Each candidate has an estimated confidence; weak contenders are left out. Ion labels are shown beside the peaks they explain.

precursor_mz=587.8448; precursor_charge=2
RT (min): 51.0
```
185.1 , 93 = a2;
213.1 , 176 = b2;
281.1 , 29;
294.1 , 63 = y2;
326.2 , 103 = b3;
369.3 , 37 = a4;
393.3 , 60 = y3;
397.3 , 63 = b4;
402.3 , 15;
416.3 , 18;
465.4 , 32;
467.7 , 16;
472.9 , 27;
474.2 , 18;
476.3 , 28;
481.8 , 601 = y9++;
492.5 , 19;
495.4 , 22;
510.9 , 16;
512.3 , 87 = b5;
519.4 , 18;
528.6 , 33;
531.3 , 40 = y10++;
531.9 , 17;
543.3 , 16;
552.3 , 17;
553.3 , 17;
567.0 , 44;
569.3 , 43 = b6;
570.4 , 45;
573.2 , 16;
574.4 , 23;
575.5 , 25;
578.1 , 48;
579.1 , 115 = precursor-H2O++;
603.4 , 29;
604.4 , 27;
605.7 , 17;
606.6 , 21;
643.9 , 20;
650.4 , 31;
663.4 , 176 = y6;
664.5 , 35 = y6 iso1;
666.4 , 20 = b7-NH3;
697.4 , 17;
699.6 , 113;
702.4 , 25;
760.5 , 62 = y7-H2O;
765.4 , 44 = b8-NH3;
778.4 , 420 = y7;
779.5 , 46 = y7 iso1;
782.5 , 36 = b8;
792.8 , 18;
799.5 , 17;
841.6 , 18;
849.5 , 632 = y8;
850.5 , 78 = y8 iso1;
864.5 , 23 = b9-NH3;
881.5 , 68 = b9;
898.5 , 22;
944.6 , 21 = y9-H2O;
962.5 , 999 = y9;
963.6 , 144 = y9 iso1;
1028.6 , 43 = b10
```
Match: LVIADGNVVFK, very high
Formula: C55H91N13O15 | Precursor mass error: -0.6 ppm | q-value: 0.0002 | Residues the ladder does not order: N7-V8

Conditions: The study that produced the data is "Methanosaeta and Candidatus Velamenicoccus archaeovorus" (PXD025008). Digestion: trypsin. Fragmentation: CID; instrument: LTQ Orbitrap Velos. Fragments were measured at unit resolution, so match them within 0.5 m/z.